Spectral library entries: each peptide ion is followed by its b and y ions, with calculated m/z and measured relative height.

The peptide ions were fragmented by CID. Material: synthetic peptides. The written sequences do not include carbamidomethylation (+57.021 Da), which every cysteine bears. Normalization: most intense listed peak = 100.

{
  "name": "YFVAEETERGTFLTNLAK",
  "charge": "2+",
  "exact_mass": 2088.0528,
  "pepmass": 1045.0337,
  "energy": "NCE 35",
  "MZ": [1942.95,1926.00,1871.92,1778.93,1758.83,1679.86,1644.79,1608.82,1543.74,1479.78,1430.66,1350.74,1283.59,1249.69,1182.54,1125.52,1120.65,971.98,969.42,964.55,963.50,936.46,907.52,889.97,879.92,840.38,822.90,806.48,804.92,772.38,740.39,739.33,715.83,675.87,659.41,642.30,625.35,610.29,563.26,560.83,546.32,482.78,481.24,445.28,410.21,331.23,311.14],
  "intensity": [43,3,48,5,36,21,46,16,100,29,79,33,59,13,14,49,59,21,17,30,17,65,24,38,10,22,19,29,17,10,19,6,11,8,46,10,2,8,2,3,21,3,3,13,11,8,10],
  "label": ["b_17","y_17","b_16","y_16","b_15","y_15","b_14","y_14","b_13","y_13","b_12","y_12","b_11","y_11","b_10","b_9","y_10","b_17^2","b_8","y_9","y_17^2","b_16^2","y_8","y_16^2","b_15^2","b_7","b_14^2","y_7","y_14^2","b_13^2","y_13^2","b_6","b_12^2","y_12^2","y_6","b_11^2","y_11^2","b_5","b_9^2","y_10^2","y_5","y_9^2","b_4","y_4","b_3","y_3","b_2"]
}

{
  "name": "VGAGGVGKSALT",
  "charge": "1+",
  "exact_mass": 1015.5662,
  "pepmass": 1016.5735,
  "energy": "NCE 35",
  "MZ": [917.51,897.52,860.48,789.45,784.43,732.43,713.39,675.40,626.36,576.34,519.31,498.27,441.25,342.18],
  "intensity": [3,100,4,6,22,2,9,1,16,10,3,1,3,2],
  "label": ["y_11","b_11","y_10","y_9","b_10","y_8","b_9","y_7","b_8","y_6","y_5","b_7","b_6","b_5"]
}

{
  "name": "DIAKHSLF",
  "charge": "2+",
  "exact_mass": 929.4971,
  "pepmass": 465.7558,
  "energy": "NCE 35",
  "MZ": [765.43,702.39,652.34,631.36,565.31,503.26,428.25,408.24,383.22,366.20,351.70,326.67,316.18,300.16,283.16,279.17,229.12,166.09],
  "intensity": [53,89,27,21,10,7,11,54,100,7,66,26,4,36,4,16,47,64],
  "label": ["b_7","y_6","b_6","y_5","b_5","y_4","b_4","y_7^2","b_7^2","y_3","y_6^2","b_6^2","y_5^2","b_3","b_5^2","y_2","b_2","y_1"]
}

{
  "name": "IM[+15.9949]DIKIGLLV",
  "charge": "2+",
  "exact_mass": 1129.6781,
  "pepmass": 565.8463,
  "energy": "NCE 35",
  "MZ": [1017.60,1013.61,900.52,870.57,787.44,755.54,730.42,642.45,617.33,514.36,509.30,507.31,489.24,450.76,435.79,401.28,394.22,378.27,376.15,344.25,261.13,231.17],
  "intensity": [8,15,60,100,6,17,11,29,6,10,25,91,38,21,3,2,1,2,17,1,24,21],
  "label": ["y_9","b_9","b_8","y_8","b_7","y_7","b_6","y_6","b_5","y_5","y_9^2","b_9^2","b_4","b_8^2","y_8^2","y_4","b_7^2","y_7^2","b_3","y_3","b_2","y_2"]
}

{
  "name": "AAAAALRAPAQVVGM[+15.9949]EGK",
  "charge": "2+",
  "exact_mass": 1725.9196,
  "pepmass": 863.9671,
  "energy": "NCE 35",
  "MZ": [1523.80,1394.76,1247.72,1190.70,1102.56,1091.63,1031.52,992.56,828.45,790.91,757.41,735.37,697.88,696.42,636.30,625.38,537.23],
  "intensity": [20,10,20,100,20,60,40,30,30,20,10,20,10,40,20,30,30],
  "label": ["b_16","b_15","b_14","b_13","y_11","b_12","y_10","b_11","y_17^2","b_17^2","y_15^2","y_7","b_15^2","b_8","y_6","b_7","y_5"]
}

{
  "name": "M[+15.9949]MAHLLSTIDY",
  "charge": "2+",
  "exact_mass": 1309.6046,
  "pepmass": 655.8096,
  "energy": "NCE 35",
  "MZ": [1129.54,1032.54,1014.51,961.50,901.43,824.44,800.38,713.35,711.36,600.26,598.27,582.29,565.27,511.24,507.76,487.18,451.22,410.19,297.11,279.08],
  "intensity": [15,2,49,1,14,1,13,31,2,5,12,2,100,5,5,2,4,5,27,5],
  "label": ["b_10","y_9","b_9","y_8","b_8","y_7","b_7","b_6","y_6","b_5","y_5","y_10^2","b_10^2","y_4","b_9^2","b_4","b_8^2","y_3","y_2","b_2"]
}

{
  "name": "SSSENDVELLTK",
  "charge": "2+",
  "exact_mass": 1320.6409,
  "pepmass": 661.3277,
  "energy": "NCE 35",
  "MZ": [1175.54,1147.58,1074.49,1060.55,961.41,931.51,848.33,817.47,719.28,702.44,620.22,617.81,603.37,574.30,530.78,505.19,474.33,391.15,361.24,351.72,262.10,248.16],
  "intensity": [20,41,32,27,22,71,17,44,17,59,22,17,100,80,12,15,51,10,37,5,2,37],
  "label": ["b_11","y_10","b_10","y_9","b_9","y_8","b_8","y_7","b_7","y_6","b_6","y_11^2","y_5","y_10^2","y_9^2","b_5","y_4","b_4","y_3","y_6^2","b_3","y_2"]
}

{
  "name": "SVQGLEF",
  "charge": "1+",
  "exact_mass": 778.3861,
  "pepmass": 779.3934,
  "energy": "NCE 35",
  "MZ": [614.31,593.29,485.27,465.23,408.21,372.19,315.17,295.13],
  "intensity": [100,59,58,6,2,9,5,6],
  "label": ["b_6","y_5","b_5","y_4","y_3","b_4","b_3","y_2"]
}

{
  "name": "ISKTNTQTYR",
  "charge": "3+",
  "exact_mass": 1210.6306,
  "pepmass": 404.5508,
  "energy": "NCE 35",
  "MZ": [567.29,549.78,544.31,506.26,439.23,387.21,338.18,334.67,323.18,201.12,175.12],
  "intensity": [4,100,1,16,13,8,3,2,2,3,1],
  "label": ["y_4","y_9^2","b_5","y_8^2","y_3","b_7^2","y_2","y_5^2","b_6^2","b_2","y_1"]
}